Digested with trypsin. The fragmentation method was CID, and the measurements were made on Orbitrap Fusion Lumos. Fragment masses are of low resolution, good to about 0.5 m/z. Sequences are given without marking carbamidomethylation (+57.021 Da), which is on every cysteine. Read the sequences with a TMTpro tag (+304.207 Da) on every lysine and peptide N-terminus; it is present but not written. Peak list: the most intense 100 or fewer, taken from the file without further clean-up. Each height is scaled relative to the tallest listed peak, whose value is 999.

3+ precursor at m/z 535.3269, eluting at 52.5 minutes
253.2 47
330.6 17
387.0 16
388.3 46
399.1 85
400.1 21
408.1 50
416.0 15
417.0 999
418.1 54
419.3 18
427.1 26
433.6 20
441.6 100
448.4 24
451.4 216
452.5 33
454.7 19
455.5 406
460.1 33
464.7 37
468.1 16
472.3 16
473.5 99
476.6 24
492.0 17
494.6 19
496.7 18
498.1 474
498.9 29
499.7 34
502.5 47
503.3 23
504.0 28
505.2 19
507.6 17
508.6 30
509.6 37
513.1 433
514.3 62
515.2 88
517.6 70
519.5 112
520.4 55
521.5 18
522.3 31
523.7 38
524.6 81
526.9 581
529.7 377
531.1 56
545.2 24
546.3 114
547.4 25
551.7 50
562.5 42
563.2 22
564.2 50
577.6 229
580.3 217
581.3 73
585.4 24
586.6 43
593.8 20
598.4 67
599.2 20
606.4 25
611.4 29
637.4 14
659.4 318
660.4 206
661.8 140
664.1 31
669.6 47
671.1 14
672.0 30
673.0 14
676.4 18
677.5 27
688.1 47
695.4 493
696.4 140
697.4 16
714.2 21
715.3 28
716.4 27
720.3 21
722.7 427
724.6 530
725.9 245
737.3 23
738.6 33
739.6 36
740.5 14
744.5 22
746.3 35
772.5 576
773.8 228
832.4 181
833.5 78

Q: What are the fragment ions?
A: y1 at 451.4, y2 at 580.3, y3 at 695.4, y4 at 832.4, y4²⁺ at 417.0, y5²⁺ at 473.5, b2 at 546.3, b3 at 659.4, b4 at 772.5, b5²⁺ at 455.5, b6²⁺ at 513.1, b7²⁺ at 577.6, y1 M+1 at 452.5, b2 M+1 at 547.4, y2 M+1 at 581.3, y3 M+1 at 696.4, y4 M+1 at 833.5

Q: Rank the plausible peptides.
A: IQLIHDEK (very strong, 99%)

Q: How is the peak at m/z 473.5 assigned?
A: It is y5²⁺ at m/z 473.5: the last 5 residues (IHDEK), charge 2+.

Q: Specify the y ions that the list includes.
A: y1, y2, y3, y4 and y5.

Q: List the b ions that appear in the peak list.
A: b2, b3, b4, b5, b6 and b7.